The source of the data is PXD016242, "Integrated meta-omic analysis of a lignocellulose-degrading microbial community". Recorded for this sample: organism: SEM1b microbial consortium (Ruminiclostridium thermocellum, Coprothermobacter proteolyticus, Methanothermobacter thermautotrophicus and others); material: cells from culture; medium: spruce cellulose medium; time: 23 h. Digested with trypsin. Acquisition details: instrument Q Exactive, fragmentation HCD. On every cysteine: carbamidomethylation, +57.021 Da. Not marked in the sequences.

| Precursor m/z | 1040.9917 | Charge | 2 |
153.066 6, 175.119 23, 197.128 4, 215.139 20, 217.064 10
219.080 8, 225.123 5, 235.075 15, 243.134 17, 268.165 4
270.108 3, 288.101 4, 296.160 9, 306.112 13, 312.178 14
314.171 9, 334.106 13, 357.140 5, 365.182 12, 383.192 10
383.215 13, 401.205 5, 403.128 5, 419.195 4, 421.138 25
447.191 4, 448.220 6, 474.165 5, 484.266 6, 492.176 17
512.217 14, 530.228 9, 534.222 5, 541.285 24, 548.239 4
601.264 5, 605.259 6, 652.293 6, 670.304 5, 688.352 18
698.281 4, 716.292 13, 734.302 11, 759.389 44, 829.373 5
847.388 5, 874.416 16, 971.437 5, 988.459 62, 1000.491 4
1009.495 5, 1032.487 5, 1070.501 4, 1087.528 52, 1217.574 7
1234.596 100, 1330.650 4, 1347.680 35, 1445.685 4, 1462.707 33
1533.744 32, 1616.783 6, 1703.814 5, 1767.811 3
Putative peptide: ELASM(+15.99)ADIFVNDAFGTAHR
Reliability: 99%
PTMs: oxidation on M5
Molecular formula: C90H137N25O30S
Precursor error: +0.2 ppm
Matched intensity: 87%
Backbone bonds with an ion: 17 of 18
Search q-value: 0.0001
Protein: Phosphoglycerate kinase (pgk, L7VTZ3)
Residues: 137-155
Organism: Thermoclostridium stercorarium
Observed mass: 2079.969 Da
Order taken from the database: E1-L2
Assigned peaks: y1 (175.119), a2 (215.139), int. SM(+15.99)-18 (217.064), int. M(+15.99)A (219.080), b2-18 (225.123), int. SM(+15.99) (235.075), b2 (243.134), int. ASM(+15.99)-18 (288.101), b3-18 (296.160), int. ASM(+15.99) (306.112), y2 (312.178), b3 (314.171), int. M(+15.99)AD (334.106), b4-18 (383.192), y3 (383.215), b4 (401.205), int. LASM(+15.99) (419.195), int. SM(+15.99)AD (421.138), int. M(+15.99)ADI (447.191), y4 (484.266), b5-18 (530.228), y5 (541.285), b5 (548.239), b6-18 (601.264), b7-64 (670.304), y6 (688.352), b7-18 (716.292), b7 (734.302), y7 (759.389), b8-18 (829.373), b8 (847.388), y8 (874.416), y9-17 (971.437), y9 (988.459), prec-17^2 (1032.487), y10-17 (1070.501), y10 (1087.528), y11-17 (1217.574), y11 (1234.596), y12-17 (1330.650), y12 (1347.680), y13-17 (1445.685), y13 (1462.707), y14 (1533.744), y15-64 (1616.783), y16-64 (1703.814), y16 (1767.811)